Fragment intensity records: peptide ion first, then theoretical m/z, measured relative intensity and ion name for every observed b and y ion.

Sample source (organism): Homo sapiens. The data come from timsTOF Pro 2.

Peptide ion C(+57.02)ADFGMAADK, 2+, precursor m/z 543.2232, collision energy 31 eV
[
(232.08 14) <b2>;
(262.14 11) <y2>;
(333.18 18) <y3>;
(347.10 39) <b3>;
(404.21 47) <y4>;
(494.17 12) <b4>;
(535.25 10) <y5>;
(551.19 16) <b5>;
(592.28 100) <y6>;
(682.23 10) <b6>;
(739.34 59) <y7>;
(753.27 7) <b7>;
(854.37 86) <y8>;
(925.41 37) <y9>;
(939.33 8) <b9>
]

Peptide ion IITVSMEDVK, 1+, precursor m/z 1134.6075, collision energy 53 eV
[
(490.25 39) <y4>;
(514.32 42) <b5>;
(621.29 25) <y5>;
(645.36 40) <b6>;
(708.32 100) <y6>;
(774.41 73) <b7>;
(889.43 28) <b8>;
(908.44 23) <y8>;
(988.50 48) <b9>
]

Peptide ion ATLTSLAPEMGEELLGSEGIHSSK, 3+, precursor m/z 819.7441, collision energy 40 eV
[
(286.18 55) <b3>;
(321.18 52) <y3>;
(458.24 58) <y4>;
(587.34 33) <b6>;
(628.34 46) <y6>;
(658.38 44) <b7>;
(721.86 45) <y14^2+>;
(755.43 32) <b8>;
(757.38 58) <y7>;
(900.43 100) <y17^2+>;
(901.44 37) <y9>;
(935.95 47) <y18^2+>;
(992.49 36) <y19^2+>;
(1014.52 51) <y10>;
(1015.51 37) <b10>;
(1036.00 53) <y20^2+>;
(1086.53 30) <y21^2+>;
(1127.61 31) <y11>;
(1443.70 27) <b14>
]

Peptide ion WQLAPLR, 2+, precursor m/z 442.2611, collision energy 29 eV
[
(315.15 22) <b2>;
(385.26 52) <y3>;
(428.23 27) <b3>;
(456.29 73) <y4>;
(569.38 100) <y5>;
(697.44 94) <y6>;
(709.40 26) <b6>
]

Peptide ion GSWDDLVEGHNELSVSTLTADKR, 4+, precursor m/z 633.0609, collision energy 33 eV
[
(418.24 58) <y3>;
(446.25 70) <y8^2+>;
(489.28 47) <y4>;
(495.78 100) <y9^2+>;
(561.19 40) <b5>;
(590.33 76) <y5>;
(670.28 59) <b12^2+>;
(804.46 83) <y7>;
(878.94 85) <y16^2+>;
(891.49 20) <y8>;
(990.56 42) <y9>;
(1077.59 82) <y10>
]

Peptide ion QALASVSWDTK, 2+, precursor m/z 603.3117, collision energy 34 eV
[
(248.16 88) <y2>;
(313.19 70) <b3>;
(363.19 93) <y3>;
(384.22 95) <b4>;
(471.26 58) <b5>;
(549.27 56) <y4>;
(636.30 100) <y5>;
(735.37 41) <y6>;
(822.40 68) <y7>;
(893.44 38) <y8>;
(1006.52 51) <y9>;
(1059.51 42) <b10>
]

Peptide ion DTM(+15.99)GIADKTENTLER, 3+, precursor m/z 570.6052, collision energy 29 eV
[
(364.12 30) <b3>;
(417.25 35) <y3>;
(421.14 34) <b4>;
(495.76 33) <y8^2+>;
(518.29 42) <y4>;
(534.22 43) <b5>;
(539.74 57) <b10^2+>;
(553.28 55) <y9^2+>;
(588.80 18) <y10^2+>;
(632.34 49) <y5>;
(645.34 100) <y11^2+>;
(673.85 77) <y12^2+>;
(747.37 92) <y13^2+>;
(761.38 38) <y6>;
(862.43 25) <y7>;
(990.52 11) <y8>
]

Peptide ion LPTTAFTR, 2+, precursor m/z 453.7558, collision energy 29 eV
[
(312.19 60) <b3>;
(413.24 68) <b4>;
(423.24 74) <y3>;
(494.27 67) <y4>;
(595.32 42) <y5>;
(696.37 100) <y6>;
(793.42 53) <y7>
]

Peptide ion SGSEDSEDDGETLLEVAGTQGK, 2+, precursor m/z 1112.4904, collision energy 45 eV
[
(476.16 76) <b5>;
(660.37 100) <y7>;
(807.26 94) <b8>;
(902.49 66) <y9>;
(1564.61 71) <b15>
]

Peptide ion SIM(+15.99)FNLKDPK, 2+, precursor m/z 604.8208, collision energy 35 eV
[
(244.17 79) <y2>;
(348.16 83) <b3>;
(359.19 100) <y3>;
(487.29 60) <y4>;
(495.23 40) <b4>;
(600.37 70) <y5>;
(609.27 66) <b5>;
(714.41 68) <y6>;
(722.35 60) <b6>;
(861.48 32) <y7>;
(965.48 51) <b8>;
(1008.52 58) <y8>
]

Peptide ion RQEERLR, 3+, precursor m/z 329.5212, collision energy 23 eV
[
(222.66 100) <y3^2+>;
(272.13 45) <b4^2+>;
(287.18 44) <y4^2+>;
(288.20 58) <y2>;
(351.70 59) <y5^2+>;
(414.21 68) <b3>;
(415.73 62) <y6^2+>;
(444.30 54) <y3>;
(543.25 54) <b4>;
(573.35 29) <y4>
]